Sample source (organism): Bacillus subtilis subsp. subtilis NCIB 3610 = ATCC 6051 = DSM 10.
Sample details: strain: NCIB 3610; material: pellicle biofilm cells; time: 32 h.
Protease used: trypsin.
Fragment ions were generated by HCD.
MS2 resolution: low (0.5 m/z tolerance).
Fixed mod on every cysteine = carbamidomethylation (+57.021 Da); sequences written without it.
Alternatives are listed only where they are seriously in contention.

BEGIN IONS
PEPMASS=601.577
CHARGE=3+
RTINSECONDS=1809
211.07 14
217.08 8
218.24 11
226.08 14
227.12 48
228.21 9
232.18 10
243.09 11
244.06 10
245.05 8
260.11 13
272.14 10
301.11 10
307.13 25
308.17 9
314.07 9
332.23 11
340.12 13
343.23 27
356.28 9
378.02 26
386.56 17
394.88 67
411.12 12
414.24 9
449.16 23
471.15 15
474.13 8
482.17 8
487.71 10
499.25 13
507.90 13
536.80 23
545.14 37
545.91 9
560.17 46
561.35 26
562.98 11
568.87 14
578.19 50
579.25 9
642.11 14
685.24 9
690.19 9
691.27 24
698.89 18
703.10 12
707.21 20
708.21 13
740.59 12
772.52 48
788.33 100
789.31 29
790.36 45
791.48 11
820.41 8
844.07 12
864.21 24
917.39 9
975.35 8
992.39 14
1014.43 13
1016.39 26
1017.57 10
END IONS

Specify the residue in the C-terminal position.
That is lysine (K).

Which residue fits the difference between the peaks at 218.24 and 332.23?
The residue matching the gap of 113.99 is asparagine (N), residue mass 114.04.

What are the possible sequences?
{"VCM(+15.99)NCDYHFPMNAK": "high"}

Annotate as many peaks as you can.
| m/z | ion |
|---|---|
| 218.24 | y2 |
| 332.23 | y3 |
| 560.17 | y5 |
| 707.21 | y6 |
| 642.11 | y10^2 |
| 698.89 | y11^2 |
| 772.52 | y12^2 |
| 260.11 | b2 |
| 232.18 | a2 or y4^2 |

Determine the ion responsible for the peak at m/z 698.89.
That's y11^2 at m/z 698.89, in other words the last 11 residues (NCDYHFPMNAK), charge 2+.